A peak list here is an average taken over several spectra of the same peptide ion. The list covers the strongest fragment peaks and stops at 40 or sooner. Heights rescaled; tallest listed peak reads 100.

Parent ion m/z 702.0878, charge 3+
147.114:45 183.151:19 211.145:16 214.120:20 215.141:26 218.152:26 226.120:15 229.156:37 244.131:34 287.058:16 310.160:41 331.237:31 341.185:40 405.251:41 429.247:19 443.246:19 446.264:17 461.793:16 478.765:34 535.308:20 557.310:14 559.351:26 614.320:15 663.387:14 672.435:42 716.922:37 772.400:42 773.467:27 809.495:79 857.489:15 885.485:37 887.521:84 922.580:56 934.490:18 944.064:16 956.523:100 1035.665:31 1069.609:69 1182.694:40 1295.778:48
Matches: {"VSRVDTGGLALLLHLIDLAK": "99%"}
Elemental formula: C95H166N26O27
Calculated mass: 2103.2416 Da
Cleavages seen: 13 of 19
Protein match: Intermembrane phospholipid transport system binding protein MlaB (mlaB, P64602)
Species: Escherichia coli
Labelled peaks: 147.11 -> y1 +K; 218.15 -> y2 +A; 331.24 -> y3 +L; 446.26 -> y4 +D; 559.35 -> y5 +I; 672.44 -> y6 +L; 809.50 -> y7 +H; 405.25 -> y7 2+; 922.58 -> y8 +L; 461.79 -> y8 2+; 1035.67 -> y9 +L; 557.31 -> b5; 772.40 -> b8 +TGG; 885.49 -> b9 +L; 443.25 -> b9 2+; 956.52 -> b10 +A; 478.77 -> b10 2+; 1069.61 -> b11 +L; 535.31 -> b11 2+; 1182.69 -> b12 +L; 1295.78 -> b13 +L; 716.92 -> b14 2+ +H; 773.47 -> b15 2+ +L; 887.52 -> b17 2+ +ID; 944.06 -> b18 2+ +L; 857.49 -> a9

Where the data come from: Source species: Escherichia coli. Fragmentation method: HCD.